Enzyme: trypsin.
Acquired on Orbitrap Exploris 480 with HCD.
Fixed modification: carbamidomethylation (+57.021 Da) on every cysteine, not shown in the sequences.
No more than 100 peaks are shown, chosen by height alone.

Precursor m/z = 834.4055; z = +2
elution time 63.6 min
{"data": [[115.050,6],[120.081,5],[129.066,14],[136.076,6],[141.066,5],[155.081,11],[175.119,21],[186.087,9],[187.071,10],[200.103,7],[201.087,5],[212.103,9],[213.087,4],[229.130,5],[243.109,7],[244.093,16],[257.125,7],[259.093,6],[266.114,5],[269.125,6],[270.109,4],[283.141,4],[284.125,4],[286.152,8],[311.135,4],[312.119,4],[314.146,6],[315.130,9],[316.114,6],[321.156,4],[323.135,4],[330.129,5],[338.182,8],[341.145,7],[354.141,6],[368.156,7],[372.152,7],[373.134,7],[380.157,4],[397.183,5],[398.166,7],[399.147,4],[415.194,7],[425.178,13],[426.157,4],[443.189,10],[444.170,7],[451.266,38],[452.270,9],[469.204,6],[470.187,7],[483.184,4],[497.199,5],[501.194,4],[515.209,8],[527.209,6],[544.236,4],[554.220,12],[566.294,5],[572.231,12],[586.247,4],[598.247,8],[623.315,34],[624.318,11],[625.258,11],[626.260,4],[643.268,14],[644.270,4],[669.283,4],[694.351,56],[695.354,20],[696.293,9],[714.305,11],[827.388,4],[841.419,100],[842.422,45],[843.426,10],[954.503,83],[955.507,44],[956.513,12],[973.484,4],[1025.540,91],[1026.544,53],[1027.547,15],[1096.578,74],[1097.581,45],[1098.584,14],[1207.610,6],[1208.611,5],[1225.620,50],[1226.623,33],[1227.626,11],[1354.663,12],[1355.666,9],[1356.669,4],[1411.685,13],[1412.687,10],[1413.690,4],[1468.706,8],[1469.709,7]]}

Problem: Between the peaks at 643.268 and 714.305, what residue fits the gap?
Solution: A residue mass of 71.037, that of alanine (A), matches the observed gap of 71.037.

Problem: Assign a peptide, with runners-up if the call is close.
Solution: AGAGGEEAALFAGDLYR (prob. 99%)

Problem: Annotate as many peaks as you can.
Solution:
* 115.050 = GG internal
* 120.081 = imm F
* 129.066 = b2
* 136.076 = imm Y
* 175.119 = y1
* 186.087 = GAG internal
* 187.071 = GE internal
* 200.103 = b3
* 201.087 = EA internal
* 229.130 = a4
* 243.109 = GAGG internal
* 244.093 = GGE internal
* 257.125 = b4
* 259.093 = EE internal
* 286.152 = a5
* 312.119 = EEA-H2O internal
* 314.146 = b5
* 315.130 = AGGE internal
* 316.114 = GEE internal
* 321.156 = y2-NH3
* 330.129 = EEA internal
* 338.182 = y2
* 373.134 = GGEE internal
* 415.194 = a6
* 425.178 = b6-H2O
* 443.189 = b6
* 451.266 = y3
* 452.270 = y3 isotope
* 544.236 = a7
* 554.220 = b7-H2O
* 566.294 = y4
* 572.231 = b7
* 623.315 = y5
* 624.318 = y5 isotope
* 625.258 = b8-H2O
* 626.260 = b8-H2O isotope
* 643.268 = b8
* 644.270 = b8 isotope
* 694.351 = y6
* 695.354 = y6 isotope
* 696.293 = b9-H2O
* 714.305 = b9
* 827.388 = b10
* 841.419 = y7
* 842.422 = y7 isotope
* 843.426 = y7 2nd isotope
* 954.503 = y8
* 955.507 = y8 isotope
* 956.513 = y8 2nd isotope
* 1025.540 = y9
* 1026.544 = y9 isotope
* 1027.547 = y9 2nd isotope
* 1096.578 = y10
* 1097.581 = y10 isotope
* 1098.584 = y10 2nd isotope
* 1207.610 = y11-H2O
* 1208.611 = y11-H2O isotope
* 1225.620 = y11
* 1226.623 = y11 isotope
* 1227.626 = y11 2nd isotope
* 1354.663 = y12
* 1355.666 = y12 isotope
* 1356.669 = y12 2nd isotope
* 1411.685 = y13
* 1412.687 = y13 isotope
* 1413.690 = y13 2nd isotope
* 1468.706 = y14
* 1469.709 = y14 isotope

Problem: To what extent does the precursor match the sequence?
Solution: The calculated value is m/z 834.4048, and the resulting error is +0.8 ppm.